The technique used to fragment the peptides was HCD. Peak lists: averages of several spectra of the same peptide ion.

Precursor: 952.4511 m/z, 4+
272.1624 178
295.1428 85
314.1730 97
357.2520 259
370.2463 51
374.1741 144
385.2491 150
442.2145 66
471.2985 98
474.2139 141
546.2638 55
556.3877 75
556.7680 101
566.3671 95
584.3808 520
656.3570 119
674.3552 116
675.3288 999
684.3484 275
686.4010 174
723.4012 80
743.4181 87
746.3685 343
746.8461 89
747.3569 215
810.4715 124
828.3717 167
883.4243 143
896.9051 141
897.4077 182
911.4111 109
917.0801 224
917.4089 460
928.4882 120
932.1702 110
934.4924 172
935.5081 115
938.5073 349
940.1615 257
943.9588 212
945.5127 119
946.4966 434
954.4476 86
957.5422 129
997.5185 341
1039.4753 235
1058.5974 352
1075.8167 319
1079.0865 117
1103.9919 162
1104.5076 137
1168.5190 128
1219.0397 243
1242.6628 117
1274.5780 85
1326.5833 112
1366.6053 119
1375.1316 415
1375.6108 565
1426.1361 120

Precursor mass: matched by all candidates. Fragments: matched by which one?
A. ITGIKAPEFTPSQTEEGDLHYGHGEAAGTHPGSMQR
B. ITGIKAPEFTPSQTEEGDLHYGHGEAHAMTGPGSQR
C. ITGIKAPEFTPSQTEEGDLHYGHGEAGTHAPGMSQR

Choose C, ITGIKAPEFTPSQTEEGDLHYGHGEAGTHAPGMSQR. b and y ions with a match: 19 for A, 18 for B and 23 for C.

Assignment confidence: 99%
What each peak is: 272.1624 b3 | 295.1428 y8³⁺ | 357.2520 a4 | 370.2463 int(GIKA) | 374.1741 int(PEF) | 385.2491 b4 | 442.2145 y8²⁺ | 556.3877 a6 | 556.7680 y11²⁺ | 566.3671 b6-H2O | 584.3808 b6 | 675.3288 y6 | 746.3685 y7 | 746.8461 y15²⁺ | 810.4715 b8 | 828.3717 y16²⁺ | 883.4243 y8 | 896.9051 y17²⁺ | 897.4077 y17²⁺ isotope | 917.0801 y26³⁺ | 917.4089 y26³⁺ isotope | 957.5422 b9 | 1039.4753 y20²⁺ | 1058.5974 b10 | 1103.9919 y21²⁺ | 1104.5076 y21²⁺ isotope | 1168.5190 y22²⁺ | 1219.0397 y23²⁺ | 1242.6628 b12 | 1326.5833 y25²⁺ | 1366.6053 y26-NH3²⁺ | 1375.1316 y26²⁺ | 1375.6108 y26²⁺ isotope